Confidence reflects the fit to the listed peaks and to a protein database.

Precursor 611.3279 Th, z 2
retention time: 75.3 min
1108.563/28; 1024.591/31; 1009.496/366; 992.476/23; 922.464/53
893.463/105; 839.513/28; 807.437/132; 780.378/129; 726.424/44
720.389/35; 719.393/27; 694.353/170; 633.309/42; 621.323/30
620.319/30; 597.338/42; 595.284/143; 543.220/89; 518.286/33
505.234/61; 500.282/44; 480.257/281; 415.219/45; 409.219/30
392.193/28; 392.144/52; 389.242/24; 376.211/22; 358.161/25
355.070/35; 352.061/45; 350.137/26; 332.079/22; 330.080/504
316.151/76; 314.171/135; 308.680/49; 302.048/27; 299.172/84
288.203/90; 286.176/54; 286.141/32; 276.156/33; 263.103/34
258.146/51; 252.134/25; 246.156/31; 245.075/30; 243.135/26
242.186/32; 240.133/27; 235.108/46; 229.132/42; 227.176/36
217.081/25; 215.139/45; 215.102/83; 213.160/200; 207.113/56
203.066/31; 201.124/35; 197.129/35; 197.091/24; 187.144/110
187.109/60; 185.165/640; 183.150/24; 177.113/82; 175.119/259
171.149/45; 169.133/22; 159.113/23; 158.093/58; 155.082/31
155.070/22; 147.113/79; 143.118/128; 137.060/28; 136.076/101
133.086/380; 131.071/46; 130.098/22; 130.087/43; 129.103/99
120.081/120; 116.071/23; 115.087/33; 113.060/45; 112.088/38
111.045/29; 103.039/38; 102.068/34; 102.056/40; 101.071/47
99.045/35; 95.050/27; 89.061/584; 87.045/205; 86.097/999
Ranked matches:
- LVSDIVDAYAR - 0.99
Monoisotopic mass: 1220.6401 Da | Share of listed intensity explained: 46% | Bonds covered: 10 of 10 | Protein match: PhoH-like protein (MSMEG_4497, A0R0T1) | Observed mass: 1220.641 Da
What each peak is:
- immonium L/I, 86.097
- immonium R-17, 112.088
- immonium Y, 136.076
- y1-17, 158.093
- int. VS-28, 159.113
- y1, 175.119
- a2, 185.165
- int. VS, 187.109
- int. SD, 203.066
- int. AY-28, 207.113
- b2, 213.160
- int. VD, 215.102
- y2-17, 229.132
- int. AY, 235.108
- y2, 246.156
- int. VDA, 286.141
- int. SDI, 316.151
- int. DAY, 350.137
- y3-17, 392.193
- y3, 409.219
- b4, 415.219
- y4, 480.257
- y5, 595.284
- y6, 694.353
- y7, 807.437
- y8, 922.464
- y9-17, 992.476
- y9, 1009.496
- y10, 1108.563

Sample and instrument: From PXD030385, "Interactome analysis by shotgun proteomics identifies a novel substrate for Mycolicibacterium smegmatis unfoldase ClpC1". Sample species: Mycolicibacterium smegmatis MC2 155. Conditions of this sample: strain: MC2155; treatment: anti-FLAG co-immunoprecipitation. The digestion used trypsin. The experiment used Q Exactive as its mass spectrometer.